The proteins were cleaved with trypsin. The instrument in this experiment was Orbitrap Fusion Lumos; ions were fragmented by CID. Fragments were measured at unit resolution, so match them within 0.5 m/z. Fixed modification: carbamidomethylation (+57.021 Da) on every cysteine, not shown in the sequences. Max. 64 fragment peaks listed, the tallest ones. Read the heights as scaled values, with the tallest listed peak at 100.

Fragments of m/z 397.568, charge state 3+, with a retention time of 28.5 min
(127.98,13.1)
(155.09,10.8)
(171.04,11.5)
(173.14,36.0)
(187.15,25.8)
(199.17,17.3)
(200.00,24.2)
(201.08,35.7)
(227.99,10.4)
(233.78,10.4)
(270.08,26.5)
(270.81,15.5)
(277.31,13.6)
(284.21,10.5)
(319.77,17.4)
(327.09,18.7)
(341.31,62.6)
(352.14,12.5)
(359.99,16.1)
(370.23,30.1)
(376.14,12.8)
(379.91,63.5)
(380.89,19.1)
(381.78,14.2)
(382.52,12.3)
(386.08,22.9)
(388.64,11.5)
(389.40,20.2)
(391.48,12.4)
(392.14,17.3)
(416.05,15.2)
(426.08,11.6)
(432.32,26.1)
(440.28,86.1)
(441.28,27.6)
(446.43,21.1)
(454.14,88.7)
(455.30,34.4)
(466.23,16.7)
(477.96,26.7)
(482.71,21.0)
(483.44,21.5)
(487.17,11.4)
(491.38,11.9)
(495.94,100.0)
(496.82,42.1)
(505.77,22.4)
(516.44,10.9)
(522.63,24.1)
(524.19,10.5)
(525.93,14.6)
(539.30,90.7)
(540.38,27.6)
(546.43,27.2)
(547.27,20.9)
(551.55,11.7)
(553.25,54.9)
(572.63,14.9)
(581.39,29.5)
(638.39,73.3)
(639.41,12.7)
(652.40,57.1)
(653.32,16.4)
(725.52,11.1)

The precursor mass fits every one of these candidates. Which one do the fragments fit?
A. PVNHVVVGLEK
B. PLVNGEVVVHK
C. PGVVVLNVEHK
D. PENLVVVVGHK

D. The counts of b and y ions that match are 5 for A, 6 for B, 5 for C and 15 for D.

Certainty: 0.99
Assignments:
270.08 → y(5)^2
277.31 → b(5)^2
284.21 → y(2)
319.77 → y(6)^2
341.31 → y(3)
376.14 → b(7)^2
426.08 → y(8)^2 or b(8)^2
440.28 → y(4)
441.28 → y(4)+i
454.14 → b(4) or b(9)^2
482.71 → y(9)^2
539.30 → y(5)
540.38 → y(5)+i
553.25 → b(5)
638.39 → y(6)
639.41 → y(6)+i
652.40 → b(6)
653.32 → b(6)+i